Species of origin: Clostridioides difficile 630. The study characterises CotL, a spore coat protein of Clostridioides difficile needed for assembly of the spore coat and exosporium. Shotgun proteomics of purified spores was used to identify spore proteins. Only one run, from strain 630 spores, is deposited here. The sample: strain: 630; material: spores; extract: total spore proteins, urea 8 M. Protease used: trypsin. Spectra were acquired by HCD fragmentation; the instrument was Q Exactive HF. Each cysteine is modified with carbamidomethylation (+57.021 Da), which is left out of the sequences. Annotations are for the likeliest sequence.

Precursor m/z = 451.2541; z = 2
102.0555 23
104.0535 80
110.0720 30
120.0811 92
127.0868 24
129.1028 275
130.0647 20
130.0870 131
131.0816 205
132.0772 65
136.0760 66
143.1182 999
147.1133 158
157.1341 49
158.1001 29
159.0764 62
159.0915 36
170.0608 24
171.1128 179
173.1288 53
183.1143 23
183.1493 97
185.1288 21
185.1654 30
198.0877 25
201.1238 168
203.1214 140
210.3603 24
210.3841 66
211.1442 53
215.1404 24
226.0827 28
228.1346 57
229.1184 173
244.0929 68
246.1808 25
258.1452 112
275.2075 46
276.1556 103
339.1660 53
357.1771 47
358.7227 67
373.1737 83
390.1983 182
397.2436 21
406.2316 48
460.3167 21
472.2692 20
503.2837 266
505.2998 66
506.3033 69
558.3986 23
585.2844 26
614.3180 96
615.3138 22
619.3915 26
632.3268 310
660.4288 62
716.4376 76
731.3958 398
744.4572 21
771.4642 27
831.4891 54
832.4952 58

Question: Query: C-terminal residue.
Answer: Residue: lysine (K).

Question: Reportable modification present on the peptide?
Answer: Modifications to report: none.

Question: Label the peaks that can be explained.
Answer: {"147.1133": "y1", "276.1556": "y2", "390.1983": "y3", "503.2837": "y4", "632.3268": "y5", "731.3958": "y6", "171.1128": "b2", "129.1028": "y1-H2O", "130.0870": "y1-NH3", "258.1452": "y2-H2O", "373.1737": "y3-NH3", "614.3180": "y5-H2O", "143.1182": "a2", "201.1238": "int. VE-CO", "226.0827": "int. NE-H2O", "228.1346": "int. LN", "229.1184": "int. VE", "244.0929": "int. NE", "339.1660": "int. ELN-H2O", "357.1771": "int. ELN", "102.0555": "imm. E"}

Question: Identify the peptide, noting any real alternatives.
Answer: GIVELNEK
Match probability: 0.99
Lower-ranked matches: nothing close